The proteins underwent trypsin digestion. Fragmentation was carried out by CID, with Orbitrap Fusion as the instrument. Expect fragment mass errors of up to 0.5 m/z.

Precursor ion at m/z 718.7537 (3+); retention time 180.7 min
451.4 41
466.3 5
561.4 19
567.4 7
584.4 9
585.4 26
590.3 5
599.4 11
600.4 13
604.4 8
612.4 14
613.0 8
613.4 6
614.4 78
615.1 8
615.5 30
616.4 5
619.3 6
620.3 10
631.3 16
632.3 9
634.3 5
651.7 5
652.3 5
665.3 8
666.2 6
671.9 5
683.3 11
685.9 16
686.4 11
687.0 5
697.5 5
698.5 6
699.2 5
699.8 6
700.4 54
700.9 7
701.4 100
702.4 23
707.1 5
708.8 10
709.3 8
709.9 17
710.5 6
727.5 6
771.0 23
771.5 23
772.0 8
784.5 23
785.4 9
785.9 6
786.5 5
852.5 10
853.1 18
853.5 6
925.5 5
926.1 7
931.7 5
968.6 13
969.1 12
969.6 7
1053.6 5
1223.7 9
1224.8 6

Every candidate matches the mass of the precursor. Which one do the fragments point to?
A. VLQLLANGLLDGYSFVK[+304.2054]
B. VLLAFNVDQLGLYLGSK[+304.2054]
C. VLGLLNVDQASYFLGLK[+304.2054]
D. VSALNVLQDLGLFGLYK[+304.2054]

Final answer: D, VSALNVLQDLGLFGLYK[+304.2054]. Number of matched b and y ions: 6 for A, 3 for B, 3 for C and 12 for D.

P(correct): 0.99
Fragment annotation: 451.4 y1, 466.3 y5(2+), 567.4 b6-17, 584.4 b6, 612.4 b12(2+), 614.4 y2, 665.3 y9(2+), 685.9 b13(2+), 697.5 b7, 727.5 y3, 771.0 b15(2+), 784.5 y4, 785.4 y4+i, 785.9 y11(2+), 852.5 b16(2+), 931.7 y5, 1053.6 b10, 1223.7 b12, 1224.8 b12+i